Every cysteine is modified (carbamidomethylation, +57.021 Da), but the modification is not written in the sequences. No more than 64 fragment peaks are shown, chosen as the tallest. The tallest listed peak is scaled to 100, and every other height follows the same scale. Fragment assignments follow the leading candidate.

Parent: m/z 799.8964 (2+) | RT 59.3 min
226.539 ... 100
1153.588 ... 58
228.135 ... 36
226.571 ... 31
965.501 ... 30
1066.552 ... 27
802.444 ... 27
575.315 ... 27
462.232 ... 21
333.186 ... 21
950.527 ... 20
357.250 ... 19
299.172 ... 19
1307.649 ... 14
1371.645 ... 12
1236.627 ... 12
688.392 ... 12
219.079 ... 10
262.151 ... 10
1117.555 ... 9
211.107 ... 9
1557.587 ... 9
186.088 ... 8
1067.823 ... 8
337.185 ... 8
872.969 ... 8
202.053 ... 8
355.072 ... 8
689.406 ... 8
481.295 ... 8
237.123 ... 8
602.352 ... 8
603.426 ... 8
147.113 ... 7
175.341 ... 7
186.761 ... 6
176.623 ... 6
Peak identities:
ion	m/z
y2 +SR	262.15
y3 +A	333.19
y4 +E	462.23
y5 +L	575.32
y6 +I	688.39
y7 +N	802.44
y8 +Y	965.50
y9 +T	1066.55
y10 +S	1153.59
y12 +AM[+15.9949]	1371.65
b2 +LN	228.14
b3 +A	299.17
y11-64	1236.63
b2-17	211.11
internal NA	186.09
internal AM[+15.9949]	219.08
Best hit: LNAM[+15.9949]STYNILEASR
Estimated confidence: 99%
Calculated mass: 1597.7770 Da
Share of listed intensity explained: 53%
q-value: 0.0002
Neutral mass: 1597.778 Da

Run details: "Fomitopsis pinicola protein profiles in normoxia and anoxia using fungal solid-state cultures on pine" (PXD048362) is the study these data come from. The sample derives from Fomitopsis pinicola. The protease used was trypsin. Acquisition was done on Orbitrap Exploris 480.